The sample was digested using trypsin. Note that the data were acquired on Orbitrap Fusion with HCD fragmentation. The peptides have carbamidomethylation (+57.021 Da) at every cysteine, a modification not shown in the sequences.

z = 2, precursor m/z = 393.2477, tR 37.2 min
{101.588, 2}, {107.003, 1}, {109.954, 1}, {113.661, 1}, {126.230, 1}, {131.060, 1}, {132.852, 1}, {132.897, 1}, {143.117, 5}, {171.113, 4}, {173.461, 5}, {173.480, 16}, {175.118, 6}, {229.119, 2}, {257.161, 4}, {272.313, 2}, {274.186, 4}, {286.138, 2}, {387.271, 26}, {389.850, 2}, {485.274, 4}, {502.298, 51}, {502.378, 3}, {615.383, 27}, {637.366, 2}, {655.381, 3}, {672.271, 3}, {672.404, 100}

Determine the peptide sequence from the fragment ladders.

The precursor at m/z 393.2477, charge 2+, has a neutral mass of 784.481 Da.

Starting from water plus a proton (19.018), the y series reads from the C-terminus:
y1 175.118: +156.100 = R
y2 274.186: +99.068 = V
y3 387.271: +113.085 = L/I
y4 502.298: +115.027 = D
y5 615.383: +113.085 = L/I
y6 672.404: +57.021 = G
Step from the last y ion to MH+: 113.08 = L/I

The match is LGIDIVR (calculated mass 784.481 Da). The steps do not tell L from I, so the letters chosen there are not shown by the ladders.

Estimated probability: 99%
Fragment assignments: 143.12 is a(2), 171.11 is b(2), 175.12 is y(1), 229.12 is internal-ID, 257.16 is y(2)-NH3, 274.19 is y(2), 286.14 is internal-GID, 387.27 is y(3), 485.27 is y(4)-NH3, 502.30 is y(4), 615.38 is y(5), 655.38 is y(6)-NH3, 672.40 is y(6)